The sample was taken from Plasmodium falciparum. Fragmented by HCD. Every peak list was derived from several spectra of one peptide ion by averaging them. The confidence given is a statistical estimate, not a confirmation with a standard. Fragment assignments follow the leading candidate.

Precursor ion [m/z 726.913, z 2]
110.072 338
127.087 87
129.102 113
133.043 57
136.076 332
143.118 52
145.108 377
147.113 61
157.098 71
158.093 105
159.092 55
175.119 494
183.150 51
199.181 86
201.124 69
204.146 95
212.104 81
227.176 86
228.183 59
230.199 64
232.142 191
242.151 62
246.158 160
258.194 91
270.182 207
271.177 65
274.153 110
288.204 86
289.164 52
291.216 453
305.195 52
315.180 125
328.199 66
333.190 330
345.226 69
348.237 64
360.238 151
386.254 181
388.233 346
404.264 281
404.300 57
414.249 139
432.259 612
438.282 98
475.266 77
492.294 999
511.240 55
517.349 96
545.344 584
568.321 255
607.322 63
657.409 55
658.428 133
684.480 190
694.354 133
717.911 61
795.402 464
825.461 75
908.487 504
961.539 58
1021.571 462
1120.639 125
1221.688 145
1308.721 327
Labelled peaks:
- y1, 175.12
- y2, 288.20
- y3, 345.23
- y4, 492.29
- y5, 607.32
- y6, 694.35
- y7, 795.40
- y8, 908.49
- y9, 1021.57
- y10, 1120.64
- y11, 1221.69
- b1, 232.14
- b2, 333.19
- b3, 432.26
- b4, 545.34
- b5, 658.43
- b8, 961.54
- y1-NH3, 158.09
- y2-NH3, 271.18
- y3-NH3, 328.20
- y4-NH3, 475.27
- b2-H2O, 315.18
- b3-H2O, 414.25
- a1, 204.15
- a2, 305.20
- a3, 404.26
- a4, 517.35
- prec-H2O(2+), 717.91
- int(LI-CO), 199.18
- int(TV), 201.12
- int(LI), 227.18
- tag ion, 145.11
Plausible peptides: {"[iTRAQ4plex]-STVLITSDFGLR": "confident"}
Modifications: an iTRAQ 4-plex tag on the N-terminus
Order taken from the database: none